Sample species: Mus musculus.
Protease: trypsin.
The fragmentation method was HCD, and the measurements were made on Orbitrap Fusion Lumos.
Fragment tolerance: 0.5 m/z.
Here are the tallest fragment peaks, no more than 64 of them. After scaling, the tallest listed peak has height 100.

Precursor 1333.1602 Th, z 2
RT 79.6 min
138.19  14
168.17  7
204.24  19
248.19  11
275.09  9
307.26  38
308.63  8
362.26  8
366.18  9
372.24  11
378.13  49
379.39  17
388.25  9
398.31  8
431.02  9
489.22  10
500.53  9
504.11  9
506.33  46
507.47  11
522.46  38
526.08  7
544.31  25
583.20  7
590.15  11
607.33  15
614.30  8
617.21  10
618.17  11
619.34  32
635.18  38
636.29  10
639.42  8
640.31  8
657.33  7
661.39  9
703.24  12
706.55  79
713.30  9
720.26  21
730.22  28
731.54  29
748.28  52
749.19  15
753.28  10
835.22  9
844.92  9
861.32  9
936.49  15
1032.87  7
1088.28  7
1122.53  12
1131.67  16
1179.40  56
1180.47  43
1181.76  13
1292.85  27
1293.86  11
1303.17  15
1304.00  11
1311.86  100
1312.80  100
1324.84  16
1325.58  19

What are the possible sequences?
SC(cam)NC(cam)LLLK(carb)VNQIGSVTESLQAC(cam)K
Confidence in the match: strong, 90%
Next best: nothing close

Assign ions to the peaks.
248.19 [b2] | 307.26 [y2] | 362.26 [b3] | 378.13 [y3] | 489.22 [y4-NH3] | 504.11 [b4-H2O] | 506.33 [y4] | 507.47 [y4 isotope] | 522.46 [b4] | 607.33 [a5] | 617.21 [b5-H2O] | 618.17 [b5-NH3] | 619.34 [y5] | 635.18 [b5] | 636.29 [b5 isotope] | 706.55 [y6] | 720.26 [a6] | 730.22 [b6-H2O] | 731.54 [b6-NH3] | 748.28 [b6] | 749.19 [b6 isotope] | 835.22 [y7] | 861.32 [b7] | 936.49 [y8] | 1122.53 [y10] | 1131.67 [b9] | 1179.40 [y11] | 1180.47 [y11 isotope] | 1292.85 [y12] | 1293.86 [y12 isotope]

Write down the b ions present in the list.
b2, b3, b4, b5, b6, b7 and b9.

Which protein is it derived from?
Alpha-enolase (Eno1, P17182), residues 336 to 358.

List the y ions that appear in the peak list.
y2, y3, y4, y5, y6, y7, y8, y10, y11 and y12.

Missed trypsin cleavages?
No.